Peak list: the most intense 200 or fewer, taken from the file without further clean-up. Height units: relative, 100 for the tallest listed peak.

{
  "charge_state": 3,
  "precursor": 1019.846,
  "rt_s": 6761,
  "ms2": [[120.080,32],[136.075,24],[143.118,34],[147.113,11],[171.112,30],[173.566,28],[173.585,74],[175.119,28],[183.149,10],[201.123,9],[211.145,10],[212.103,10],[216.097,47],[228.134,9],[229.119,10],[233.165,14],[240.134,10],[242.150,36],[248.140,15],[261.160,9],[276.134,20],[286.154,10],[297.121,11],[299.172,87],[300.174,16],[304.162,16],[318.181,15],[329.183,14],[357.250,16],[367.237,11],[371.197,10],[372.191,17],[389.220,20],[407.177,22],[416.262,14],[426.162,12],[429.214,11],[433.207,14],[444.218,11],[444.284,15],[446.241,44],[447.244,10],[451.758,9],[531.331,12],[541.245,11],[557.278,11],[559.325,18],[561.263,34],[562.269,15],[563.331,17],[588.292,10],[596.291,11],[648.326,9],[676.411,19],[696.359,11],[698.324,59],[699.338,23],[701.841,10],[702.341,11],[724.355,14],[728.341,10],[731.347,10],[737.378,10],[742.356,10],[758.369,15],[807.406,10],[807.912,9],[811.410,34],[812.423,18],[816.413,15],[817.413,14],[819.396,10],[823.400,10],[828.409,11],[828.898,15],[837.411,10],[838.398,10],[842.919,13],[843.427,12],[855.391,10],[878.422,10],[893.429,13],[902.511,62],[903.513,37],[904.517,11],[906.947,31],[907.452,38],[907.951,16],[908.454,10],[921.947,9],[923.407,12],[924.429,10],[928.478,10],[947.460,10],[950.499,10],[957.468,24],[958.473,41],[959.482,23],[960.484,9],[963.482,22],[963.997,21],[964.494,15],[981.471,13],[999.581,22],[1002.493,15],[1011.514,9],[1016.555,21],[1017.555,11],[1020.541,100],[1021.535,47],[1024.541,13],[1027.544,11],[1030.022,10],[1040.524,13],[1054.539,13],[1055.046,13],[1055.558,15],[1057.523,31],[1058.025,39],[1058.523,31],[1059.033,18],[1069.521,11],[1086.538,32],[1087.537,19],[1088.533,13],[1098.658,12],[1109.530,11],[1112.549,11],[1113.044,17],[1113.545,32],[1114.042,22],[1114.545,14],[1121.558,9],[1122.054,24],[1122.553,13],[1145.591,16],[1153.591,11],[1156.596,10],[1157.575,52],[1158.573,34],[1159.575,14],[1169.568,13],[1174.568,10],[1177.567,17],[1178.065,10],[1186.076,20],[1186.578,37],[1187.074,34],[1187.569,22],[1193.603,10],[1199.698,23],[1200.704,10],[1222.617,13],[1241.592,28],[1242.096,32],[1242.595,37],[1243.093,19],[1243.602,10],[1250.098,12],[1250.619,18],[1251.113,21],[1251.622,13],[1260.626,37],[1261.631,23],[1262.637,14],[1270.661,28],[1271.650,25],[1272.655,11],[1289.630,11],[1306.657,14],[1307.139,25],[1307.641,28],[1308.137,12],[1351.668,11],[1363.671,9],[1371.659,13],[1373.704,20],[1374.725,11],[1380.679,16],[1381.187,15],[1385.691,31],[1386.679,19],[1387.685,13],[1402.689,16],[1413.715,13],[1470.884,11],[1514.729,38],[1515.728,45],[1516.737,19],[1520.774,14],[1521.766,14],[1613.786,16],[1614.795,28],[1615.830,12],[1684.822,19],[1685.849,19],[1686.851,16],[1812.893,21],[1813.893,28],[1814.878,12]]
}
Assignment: GIQFLQEQGMLGAAVEDIAQFLHQEER (prob. 0.90)
Modified residues: none; Formula: C134H209N37O43S; Matched intensity: 49%; Backbone bonds with an ion: 23 of 26; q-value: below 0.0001; From protein: Brefeldin A-inhibited guanine nucleotide-exchange protein 2 (Arfgef2, A2A5R2); Protein's organism: Mus musculus; Stretches of unproven order: G1-I2, G9-M10, G12-A13
Marked peaks: 175.12 is y1 +R, 304.16 is y2 +E, 433.21 is y3 +E, 561.26 is y4 +Q, 698.32 is y5 +H, 811.41 is y6 +L, 958.47 is y7 +F, 1086.54 is y8 +Q, 1157.58 is y9 +A, 1270.66 is y10 +I, 1385.69 is y11 +D, 1514.73 is y12 +E, 1613.79 is y13 +V, 807.41 is y13^2, 1684.82 is y14 +A, 842.92 is y14^2, 1812.89 is y16 +GA, 906.95 is y16^2, 963.48 is y17^2 +L, 1057.52 is y19^2 +GM, 1121.56 is y20^2 +Q, 1186.08 is y21^2 +E, 1250.10 is y22^2 +Q, 1306.66 is y23^2 +L, 171.11 is b2 +GI, 299.17 is b3 +Q, 446.24 is b4 +F, 559.33 is b5 +L, 816.41 is b7 +QE, 1373.70 is b13, 286.15 is y2-18, 1069.52 is y8-17, 1112.55 is y20-18^2, 1113.04 is y20-17^2, 1177.57 is y21-17^2, 1241.59 is y22-17^2, 1371.66 is y24-17^2, 429.21 is b4-17, 143.12 is a2, 531.33 is a5, 201.12 is internal VE-28, 229.12 is internal VE, 233.17 is internal FL-28, 242.15 is internal IQ, 248.14 is internal QF-28, 261.16 is internal FL, 276.13 is internal QF, 389.22 is internal IQF, 120.08 is Imm-F, 300.17 is b3 iso1, 447.24 is b4 iso1, 562.27 is y4 iso1, 807.91 is y13^2 iso1, 817.41 is b7 iso1, 843.43 is y14^2 iso1, 907.45 is y16^2 iso1, 907.95 is y16^2 iso2, 908.45 is y16^2 iso3, 959.48 is y7 iso1, 960.48 is y7 iso2, 1058.03 is y19^2 iso1, 1058.52 is y19^2 iso2, 1059.03 is y19^2 iso3, 1087.54 is y8 iso1, 1088.53 is y8 iso2, 1113.55 is y20-17^2 iso1, 1114.04 is y20-17^2 iso2, 1114.55 is y20-17^2 iso3, 1158.57 is y9 iso1, 1159.58 is y9 iso2, 1178.07 is y21-17^2 iso1, 1186.58 is y21^2 iso1, 1187.07 is y21^2 iso2, 1187.57 is y21^2 iso3, 1242.10 is y22-17^2 iso1, 1242.60 is y22-17^2 iso2, 1243.09 is y22-17^2 iso3, 1515.73 is y12 iso1, 1516.74 is y12 iso2, 1614.80 is y13 iso1, 1813.89 is y16 iso1

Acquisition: The sample is from Mus musculus. Digestion was done with trypsin. Recorded with HCD fragmentation (instrument: Orbitrap Fusion ETD).